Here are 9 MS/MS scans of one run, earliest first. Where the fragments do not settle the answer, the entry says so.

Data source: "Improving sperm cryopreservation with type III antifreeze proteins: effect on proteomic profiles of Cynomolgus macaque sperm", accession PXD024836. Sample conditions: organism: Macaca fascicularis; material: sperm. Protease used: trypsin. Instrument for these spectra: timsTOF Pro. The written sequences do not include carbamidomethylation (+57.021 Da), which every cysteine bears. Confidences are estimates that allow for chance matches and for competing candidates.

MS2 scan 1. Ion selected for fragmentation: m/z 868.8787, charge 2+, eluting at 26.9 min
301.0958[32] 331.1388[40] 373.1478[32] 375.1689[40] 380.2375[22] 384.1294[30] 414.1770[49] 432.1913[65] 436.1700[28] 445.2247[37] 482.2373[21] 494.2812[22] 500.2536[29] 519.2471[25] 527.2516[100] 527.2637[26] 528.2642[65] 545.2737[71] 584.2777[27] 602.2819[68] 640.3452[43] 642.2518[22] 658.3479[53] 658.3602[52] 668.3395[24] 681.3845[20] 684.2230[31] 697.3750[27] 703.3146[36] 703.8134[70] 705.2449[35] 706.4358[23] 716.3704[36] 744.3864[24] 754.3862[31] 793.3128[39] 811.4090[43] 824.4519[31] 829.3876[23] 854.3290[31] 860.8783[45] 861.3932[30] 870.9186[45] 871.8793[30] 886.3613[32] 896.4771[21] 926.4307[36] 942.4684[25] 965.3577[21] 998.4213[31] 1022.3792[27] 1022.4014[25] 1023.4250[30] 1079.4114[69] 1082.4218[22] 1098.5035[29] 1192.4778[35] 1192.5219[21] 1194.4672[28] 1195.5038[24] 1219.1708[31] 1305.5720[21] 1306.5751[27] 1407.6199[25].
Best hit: GCITIIGGGDT(-18.01)ATCCAK (confidence 0.20); else GCITIIGGGDTAT(-18.01)CCAK (confidence 0.15); else other (confidence 0.65)
The doubt is over which residue is modified.
Identified fragments, assuming the first: 793.3128 y7 | 965.3577 y9 | 1022.4014 y10 | 1079.4114 y11 | 1192.5219 y12 | 1305.5720 y13 | 703.8134 y14(2+) | 331.1388 b3 | 432.1913 b4 | 545.2737 b5 | 658.3602 b6 | 1098.5035 b12 | 414.1770 b4-H2O | 527.2637 b5-H2O | 640.3452 b6-H2O | 697.3750 b7-H2O | 754.3862 b8-H2O | 811.4090 b9-H2O | 926.4307 b10-H2O | 375.1689 int. CIT | 1306.5751 y13 iso1

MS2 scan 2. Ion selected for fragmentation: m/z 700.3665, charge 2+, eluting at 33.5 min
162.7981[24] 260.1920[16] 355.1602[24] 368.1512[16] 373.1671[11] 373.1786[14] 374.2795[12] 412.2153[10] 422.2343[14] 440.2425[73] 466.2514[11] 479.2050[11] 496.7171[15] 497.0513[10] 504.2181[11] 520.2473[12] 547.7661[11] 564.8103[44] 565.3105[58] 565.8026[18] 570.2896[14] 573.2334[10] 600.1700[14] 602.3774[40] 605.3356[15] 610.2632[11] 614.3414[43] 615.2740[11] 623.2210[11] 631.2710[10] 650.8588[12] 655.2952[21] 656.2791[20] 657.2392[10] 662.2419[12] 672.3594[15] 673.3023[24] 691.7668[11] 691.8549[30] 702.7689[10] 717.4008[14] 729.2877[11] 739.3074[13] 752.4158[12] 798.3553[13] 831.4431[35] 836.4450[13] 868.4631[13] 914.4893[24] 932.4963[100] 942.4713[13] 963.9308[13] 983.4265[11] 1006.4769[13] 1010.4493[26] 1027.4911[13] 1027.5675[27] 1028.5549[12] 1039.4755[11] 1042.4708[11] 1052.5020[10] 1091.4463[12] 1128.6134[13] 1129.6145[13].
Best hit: GDVTIT(-18.01)NDGATILK (confidence 0.75); else other (confidence 0.25)
Identified fragments: 260.1920 y2 | 602.3774 y6 | 717.4008 y7 | 831.4431 y8 | 914.4893 y9 | 1027.5675 y10 | 1128.6134 y11 | 564.8103 y11(2+) | 614.3414 y12(2+) | 373.1671 b4 | 798.3553 b8 | 605.3356 y12-H2O(2+) | 355.1602 b4-H2O | 1010.4493 b11-NH3 | 691.8549 prec-NH3(2+) | 412.2153 int. TIT(-18.01)N | 565.3105 y11(2+) iso1 | 1129.6145 y11 iso1

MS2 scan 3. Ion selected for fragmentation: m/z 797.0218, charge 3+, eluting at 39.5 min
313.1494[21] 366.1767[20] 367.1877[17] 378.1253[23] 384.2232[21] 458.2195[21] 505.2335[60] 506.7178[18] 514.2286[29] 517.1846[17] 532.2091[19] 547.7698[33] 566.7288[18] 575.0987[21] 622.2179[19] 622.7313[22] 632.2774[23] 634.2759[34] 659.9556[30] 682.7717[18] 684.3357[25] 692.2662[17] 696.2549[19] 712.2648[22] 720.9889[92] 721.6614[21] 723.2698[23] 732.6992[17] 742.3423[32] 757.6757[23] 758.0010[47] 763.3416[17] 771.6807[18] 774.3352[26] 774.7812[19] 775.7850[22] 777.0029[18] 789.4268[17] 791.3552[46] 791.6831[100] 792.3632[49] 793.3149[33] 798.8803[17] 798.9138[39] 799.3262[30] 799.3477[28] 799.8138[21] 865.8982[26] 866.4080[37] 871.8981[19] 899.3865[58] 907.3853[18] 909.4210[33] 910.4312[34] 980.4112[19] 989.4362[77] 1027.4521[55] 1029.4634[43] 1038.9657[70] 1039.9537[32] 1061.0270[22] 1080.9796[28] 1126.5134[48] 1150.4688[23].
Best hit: TQT(-18.01)VCSFTDGALVQHQEWDGK (confidence 0.45); else T(-18.01)QTVCSFTDGALVQHQEWDGK (confidence 0.45)
The doubt is over which residue is modified.
Identified fragments, assuming the first: 505.2335 y4 | 634.2759 y5 | 899.3865 y7 | 1027.4521 y8 | 514.2286 y8(2+) | 1126.5134 y9 | 684.3357 y12(2+) | 792.3632 y14(2+) | 865.8982 y15(2+) | 909.4210 y16(2+) | 989.4362 y17(2+) | 1038.9657 y18(2+) | 763.3416 y20(3+) | 313.1494 b3 | 907.3853 b8 | 1150.4688 b11 | 980.4112 y17-H2O(2+) | 791.3552 prec-NH3(3+) | 791.6831 prec-NH3(3+) iso1

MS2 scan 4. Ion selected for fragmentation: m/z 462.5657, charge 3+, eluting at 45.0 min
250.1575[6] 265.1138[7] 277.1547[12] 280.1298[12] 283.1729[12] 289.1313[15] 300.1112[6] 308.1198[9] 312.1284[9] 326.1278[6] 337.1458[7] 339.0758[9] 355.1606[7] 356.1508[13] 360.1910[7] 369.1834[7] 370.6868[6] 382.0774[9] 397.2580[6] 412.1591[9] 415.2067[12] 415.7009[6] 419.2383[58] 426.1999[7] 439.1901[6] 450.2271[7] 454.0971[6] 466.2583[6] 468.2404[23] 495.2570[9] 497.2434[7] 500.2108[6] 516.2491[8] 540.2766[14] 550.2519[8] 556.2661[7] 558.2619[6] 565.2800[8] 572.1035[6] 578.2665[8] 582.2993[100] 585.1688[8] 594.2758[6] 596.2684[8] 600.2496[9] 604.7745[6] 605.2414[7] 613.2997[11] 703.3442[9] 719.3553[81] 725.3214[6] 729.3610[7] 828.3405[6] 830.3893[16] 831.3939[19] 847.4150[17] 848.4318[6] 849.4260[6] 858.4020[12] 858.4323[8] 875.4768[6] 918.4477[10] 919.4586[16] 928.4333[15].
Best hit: GIS(-18.01)DLAQHYLMR (confidence 0.45); else GISD(-18.01)LAQHYLMR (confidence 0.45)
The doubt is over which residue is modified.
Identified fragments, assuming the first: 419.2383 y3 | 582.2993 y4 | 719.3553 y5 | 847.4150 y6 | 918.4477 y7 | 355.1606 b4 | 468.2404 b5 | 289.1313 y2-NH3 | 565.2800 y4-NH3 | 830.3893 y6-NH3 | 415.7009 y6-NH3(2+) | 337.1458 b4-H2O | 450.2271 b5-H2O

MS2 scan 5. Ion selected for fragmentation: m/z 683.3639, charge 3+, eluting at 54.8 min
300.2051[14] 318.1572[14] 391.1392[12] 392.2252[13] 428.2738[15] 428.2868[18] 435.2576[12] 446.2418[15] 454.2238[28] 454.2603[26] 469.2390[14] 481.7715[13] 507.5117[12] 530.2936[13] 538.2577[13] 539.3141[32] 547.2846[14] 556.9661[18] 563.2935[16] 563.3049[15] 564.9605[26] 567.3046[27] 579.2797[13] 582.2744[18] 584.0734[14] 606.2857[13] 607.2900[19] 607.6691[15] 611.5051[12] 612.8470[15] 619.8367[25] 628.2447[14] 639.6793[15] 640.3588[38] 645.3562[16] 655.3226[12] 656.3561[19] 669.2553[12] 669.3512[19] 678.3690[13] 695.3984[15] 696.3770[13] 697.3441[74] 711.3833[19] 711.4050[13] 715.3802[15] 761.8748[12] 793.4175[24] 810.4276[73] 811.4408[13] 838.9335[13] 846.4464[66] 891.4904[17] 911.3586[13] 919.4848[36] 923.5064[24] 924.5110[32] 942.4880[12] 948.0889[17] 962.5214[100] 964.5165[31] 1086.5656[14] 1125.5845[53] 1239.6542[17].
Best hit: DLKPENLLYAT(-18.01)PAPDAPLK (confidence 0.85); else other (confidence 0.15)
Identified fragments: 428.2868 y4 | 640.3588 y6 | 711.4050 y7 | 891.4904 y9 | 446.2418 y9(2+) | 962.5214 y10 | 481.7715 y10(2+) | 1125.5845 y11 | 563.3049 y11(2+) | 619.8367 y12(2+) | 454.2603 b4 | 697.3441 b6 | 810.4276 b7 | 923.5064 b8 | 1086.5656 b9 | 669.3512 b12(2+) | 846.4464 b16(2+) | 793.4175 b7-NH3 | 696.3770 b13-NH3(2+) | 942.4880 b18-H2O(2+) | 454.2238 int. PENL | 469.2390 int. KPEN | 567.3046 int. PENLL

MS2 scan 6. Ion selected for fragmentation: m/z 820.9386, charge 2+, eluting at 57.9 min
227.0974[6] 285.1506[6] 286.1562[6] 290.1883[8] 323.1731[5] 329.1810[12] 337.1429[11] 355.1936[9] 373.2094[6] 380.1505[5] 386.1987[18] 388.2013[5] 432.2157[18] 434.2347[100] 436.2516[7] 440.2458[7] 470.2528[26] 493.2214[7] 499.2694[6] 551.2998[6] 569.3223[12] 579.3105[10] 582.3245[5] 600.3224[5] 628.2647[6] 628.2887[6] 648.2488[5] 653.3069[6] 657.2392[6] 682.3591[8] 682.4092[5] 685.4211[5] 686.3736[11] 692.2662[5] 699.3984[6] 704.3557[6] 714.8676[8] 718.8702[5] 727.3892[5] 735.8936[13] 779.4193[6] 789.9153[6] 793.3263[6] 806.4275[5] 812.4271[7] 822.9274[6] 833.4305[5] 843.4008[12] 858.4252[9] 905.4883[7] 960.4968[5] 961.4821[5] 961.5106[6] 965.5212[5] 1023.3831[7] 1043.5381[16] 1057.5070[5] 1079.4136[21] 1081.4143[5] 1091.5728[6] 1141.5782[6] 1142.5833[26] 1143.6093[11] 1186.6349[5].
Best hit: GINTLVTYD(-18.01)LVPEPK (confidence 0.50); else GINTLVT(-18.01)YDLVPEPK (confidence 0.35)
The doubt is over which residue is modified.
Identified fragments, assuming the first: 373.2094 y3 | 470.2528 y4 | 569.3223 y5 | 682.4092 y6 | 779.4193 y7 | 1043.5381 y9 | 1142.5833 y10 | 735.8936 y13(2+) | 285.1506 b3 | 386.1987 b4 | 699.3984 b7 | 355.1936 y3-H2O | 727.3892 y13-NH3(2+) | 682.3591 b7-NH3 | 812.4271 prec-NH3(2+) | 329.1810 int. INT

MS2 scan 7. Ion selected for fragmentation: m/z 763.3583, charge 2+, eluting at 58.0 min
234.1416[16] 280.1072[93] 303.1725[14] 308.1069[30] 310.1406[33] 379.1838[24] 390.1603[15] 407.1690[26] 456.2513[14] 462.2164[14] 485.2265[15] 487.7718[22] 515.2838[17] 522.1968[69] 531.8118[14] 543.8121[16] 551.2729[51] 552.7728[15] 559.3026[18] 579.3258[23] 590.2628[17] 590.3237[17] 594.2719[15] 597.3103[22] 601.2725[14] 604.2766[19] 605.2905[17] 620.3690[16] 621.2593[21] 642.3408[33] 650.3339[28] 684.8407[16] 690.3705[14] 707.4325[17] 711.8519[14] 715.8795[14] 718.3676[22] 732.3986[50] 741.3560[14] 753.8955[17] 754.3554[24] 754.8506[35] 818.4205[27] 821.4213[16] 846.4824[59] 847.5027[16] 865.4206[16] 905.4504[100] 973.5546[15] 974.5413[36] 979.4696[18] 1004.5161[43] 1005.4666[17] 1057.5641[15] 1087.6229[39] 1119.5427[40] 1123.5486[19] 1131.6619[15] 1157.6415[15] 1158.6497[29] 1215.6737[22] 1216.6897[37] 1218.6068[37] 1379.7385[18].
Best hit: CFVDVSTLNVEDK (confidence 0.85); else other (confidence 0.15)
Identified fragments: 818.4205 y7 | 905.4504 y8 | 1004.5161 y9 | 1119.5427 y10 | 1218.6068 y11 | 308.1069 b2 | 407.1690 b3 | 522.1968 b4 | 621.2593 b5 | 551.2729 y10-H2O(2+) | 280.1072 a2 | 754.3554 prec-H2O(2+) | 754.8506 prec-NH3(2+)

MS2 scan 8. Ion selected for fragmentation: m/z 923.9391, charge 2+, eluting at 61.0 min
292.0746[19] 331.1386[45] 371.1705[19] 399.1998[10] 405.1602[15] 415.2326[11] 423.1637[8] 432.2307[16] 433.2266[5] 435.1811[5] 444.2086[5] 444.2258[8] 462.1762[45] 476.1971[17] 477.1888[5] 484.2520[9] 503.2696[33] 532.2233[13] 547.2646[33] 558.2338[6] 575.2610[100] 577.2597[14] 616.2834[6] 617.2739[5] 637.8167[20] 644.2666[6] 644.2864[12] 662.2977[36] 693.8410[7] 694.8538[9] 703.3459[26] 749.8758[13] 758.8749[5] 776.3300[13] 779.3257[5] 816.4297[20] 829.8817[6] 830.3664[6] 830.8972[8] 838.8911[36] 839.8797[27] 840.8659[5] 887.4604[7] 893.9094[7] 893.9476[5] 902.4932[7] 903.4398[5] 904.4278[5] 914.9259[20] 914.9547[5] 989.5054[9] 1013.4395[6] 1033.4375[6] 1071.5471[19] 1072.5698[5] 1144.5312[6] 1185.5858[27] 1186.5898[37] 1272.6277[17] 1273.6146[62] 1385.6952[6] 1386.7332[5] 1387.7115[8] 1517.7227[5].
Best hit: AVCMLSNT(-18.01)TAIAEAWAR (confidence 0.45); else AVCMLSNTT(-18.01)AIAEAWAR (confidence 0.45)
The doubt is over which residue is modified.
Identified fragments, assuming the first: 432.2307 y3 | 503.2696 y4 | 703.3459 y6 | 816.4297 y7 | 887.4604 y8 | 1071.5471 y10 | 1185.5858 y11 | 1272.6277 y12 | 1385.6952 y13 | 758.8749 y14(2+) | 838.8911 y15(2+) | 331.1386 b3 | 462.1762 b4 | 575.2610 b5 | 662.2977 b6 | 776.3300 b7 | 1144.5312 b11 | 749.8758 y14-H2O(2+) | 829.8817 y15-H2O(2+) | 830.3664 y15-NH3(2+) | 644.2864 b6-H2O | 1013.4395 b10-H2O | 547.2646 a5 | 914.9547 prec-H2O(2+) | 292.0746 int. CM | 405.1602 int. CML | 1186.5898 y11 iso1

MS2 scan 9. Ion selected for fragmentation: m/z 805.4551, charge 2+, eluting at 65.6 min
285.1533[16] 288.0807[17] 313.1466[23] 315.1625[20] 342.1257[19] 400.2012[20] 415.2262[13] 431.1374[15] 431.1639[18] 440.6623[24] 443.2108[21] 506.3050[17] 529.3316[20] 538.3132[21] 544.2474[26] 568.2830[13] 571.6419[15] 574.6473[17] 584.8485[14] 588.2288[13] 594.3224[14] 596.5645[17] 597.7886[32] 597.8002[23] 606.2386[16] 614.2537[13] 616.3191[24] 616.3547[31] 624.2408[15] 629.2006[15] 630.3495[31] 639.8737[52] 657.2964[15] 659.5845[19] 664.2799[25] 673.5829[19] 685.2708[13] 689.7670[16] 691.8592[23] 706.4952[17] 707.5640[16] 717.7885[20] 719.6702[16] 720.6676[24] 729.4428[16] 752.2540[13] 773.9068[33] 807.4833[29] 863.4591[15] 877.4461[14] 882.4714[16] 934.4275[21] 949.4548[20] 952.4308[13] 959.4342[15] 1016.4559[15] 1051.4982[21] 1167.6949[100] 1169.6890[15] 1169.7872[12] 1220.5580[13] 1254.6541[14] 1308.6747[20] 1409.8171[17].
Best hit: SGGIQPDLLISLTAPK (confidence 0.80); else other (confidence 0.20)
Identified fragments: 529.3316 y5 | 616.3547 y6 | 729.4428 y7 | 1167.6949 y11 | 315.1625 b4 | 639.8737 y12-NH3(2+) | 863.4591 b9-H2O